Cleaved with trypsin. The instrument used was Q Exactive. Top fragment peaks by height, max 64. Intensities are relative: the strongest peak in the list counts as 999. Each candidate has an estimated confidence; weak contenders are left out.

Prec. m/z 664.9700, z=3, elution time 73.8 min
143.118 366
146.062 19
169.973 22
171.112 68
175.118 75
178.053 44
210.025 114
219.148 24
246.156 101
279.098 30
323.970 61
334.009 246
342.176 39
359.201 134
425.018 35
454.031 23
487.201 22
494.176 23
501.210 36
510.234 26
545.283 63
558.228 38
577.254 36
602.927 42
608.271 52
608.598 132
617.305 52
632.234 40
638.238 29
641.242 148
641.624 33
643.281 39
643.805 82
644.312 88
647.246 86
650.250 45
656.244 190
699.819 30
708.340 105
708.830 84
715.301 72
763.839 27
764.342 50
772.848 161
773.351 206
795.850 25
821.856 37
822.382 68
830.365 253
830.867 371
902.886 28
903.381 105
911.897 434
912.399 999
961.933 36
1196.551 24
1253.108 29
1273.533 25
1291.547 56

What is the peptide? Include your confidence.
1. AVYDEEGRGGHNYWPSR: 99%

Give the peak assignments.
143.118 (a2+); 171.112 (b2+); 175.118 (y1+); 342.176 (y3-NH3+); 359.201 (y3+); 545.283 (y4+); 577.254 (b11-H2O++); 643.281 (b12++); 643.805 (y11++); 644.312 (y11++ M+1); 699.819 (y12-NH3++); 708.340 (y5+); 763.839 (y13-H2O++); 764.342 (y13-NH3++); 772.848 (y13++); 773.351 (y13++ M+1); 821.856 (y14-NH3++); 822.382 (y6+); 830.365 (y14++); 830.867 (y14++ M+1); 902.886 (y15-H2O++); 903.381 (b8-NH3+); 911.897 (y15++)

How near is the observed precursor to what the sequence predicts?
The m/z should be 664.9698 in theory, so the error is +0.4 ppm.